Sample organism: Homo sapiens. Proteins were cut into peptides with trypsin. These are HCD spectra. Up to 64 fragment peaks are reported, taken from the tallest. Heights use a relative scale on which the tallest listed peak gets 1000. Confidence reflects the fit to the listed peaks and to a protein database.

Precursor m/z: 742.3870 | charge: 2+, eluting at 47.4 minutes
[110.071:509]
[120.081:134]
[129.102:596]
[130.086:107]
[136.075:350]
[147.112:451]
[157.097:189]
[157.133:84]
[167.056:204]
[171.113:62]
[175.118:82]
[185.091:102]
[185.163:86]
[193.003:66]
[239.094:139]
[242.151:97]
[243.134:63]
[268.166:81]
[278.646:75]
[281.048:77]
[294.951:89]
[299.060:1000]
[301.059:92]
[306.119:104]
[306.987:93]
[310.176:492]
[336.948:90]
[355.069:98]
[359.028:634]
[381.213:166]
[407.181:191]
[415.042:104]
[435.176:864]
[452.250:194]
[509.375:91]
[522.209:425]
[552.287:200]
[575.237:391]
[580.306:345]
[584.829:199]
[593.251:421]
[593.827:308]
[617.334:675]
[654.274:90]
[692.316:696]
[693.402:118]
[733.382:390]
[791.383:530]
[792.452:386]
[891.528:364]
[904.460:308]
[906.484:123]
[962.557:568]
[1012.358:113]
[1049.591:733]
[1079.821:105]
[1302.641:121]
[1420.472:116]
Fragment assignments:
mz,ion
147.112,y1 +K
310.176,y2 +Y
381.213,y3 +A
452.250,y4 +A
580.306,y5 +Q
693.402,y6 +I
792.452,y7 +V
891.528,y8 +V
962.557,y9 +A
1049.591,y10 +S
593.827,y11^2 +H
435.176,b3 +[Gln->pyro-Glu]-QWH
522.209,b4 +S
593.251,b5 +A
692.316,b6 +V
791.383,b7 +V
904.460,b8 +I
552.287,b10^2 +QA
129.102,y1-H2O
130.086,y1-NH3
584.829,y11-H2O^2
575.237,b5-H2O
407.181,a3
733.382,precursor-H2O^2
171.113,int AV
242.151,int IQ
110.071,imm H
136.075,imm Y
Putative peptide: [Gln->pyro-Glu]-QWHSAVVIQAAYK
Assignment confidence: firm, 99%
PTMs: cyclisation to pyroglutamate on the N-terminus
Elemental formula: C70H102N18O18
Calculated monoisotopic mass: 1482.7619 Da
Intensity explained: 67%
Bond coverage: 11 of 12
Source protein: Abnormal spindle-like microcephaly-associated protein (ASPM, Q8IZT6)
Position in protein: 2530-2542
Observed mass: 1482.759 Da